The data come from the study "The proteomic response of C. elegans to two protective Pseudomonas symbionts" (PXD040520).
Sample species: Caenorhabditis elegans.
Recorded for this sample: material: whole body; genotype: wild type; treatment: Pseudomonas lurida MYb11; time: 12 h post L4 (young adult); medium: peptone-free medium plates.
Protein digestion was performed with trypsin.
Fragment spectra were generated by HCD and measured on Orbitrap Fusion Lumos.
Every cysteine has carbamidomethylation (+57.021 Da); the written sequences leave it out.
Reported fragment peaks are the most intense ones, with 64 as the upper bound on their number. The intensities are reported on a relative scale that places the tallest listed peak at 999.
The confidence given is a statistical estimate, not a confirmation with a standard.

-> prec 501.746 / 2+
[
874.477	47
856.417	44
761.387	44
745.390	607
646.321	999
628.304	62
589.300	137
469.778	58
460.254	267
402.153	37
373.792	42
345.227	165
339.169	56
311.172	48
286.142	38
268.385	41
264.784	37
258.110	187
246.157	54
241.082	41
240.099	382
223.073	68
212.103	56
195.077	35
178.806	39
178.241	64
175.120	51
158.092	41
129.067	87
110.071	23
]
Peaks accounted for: 158.09 -> y1-NH3+ | 175.12 -> y1+ | 240.10 -> b2-H2O+ | 241.08 -> b2-NH3+ | 246.16 -> y2+ | 258.11 -> b2+ | 286.14 -> int(VGE) | 339.17 -> b3-H2O+ | 345.23 -> y3+ | 460.25 -> y4+ | 589.30 -> y5+ | 628.30 -> y6-H2O+ | 646.32 -> y6+ | 745.39 -> y7+ | 856.42 -> y8-NH3+
Putative peptide: EQVGEDVAR
P(correct): 99%
Alternatives: -
Formula: C40H67N13O17; Calculated monoisotopic mass: 1001.4778 Da; Intensity explained: 81%; Bonds covered: 7 of 8; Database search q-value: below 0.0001; From protein: Purine nucleoside phosphorylase (pnp-1, U4PSA1); Taxon: Caenorhabditis elegans; Precursor neutral mass: 1001.477 Da; Residues the ladder does not order: E1-Q2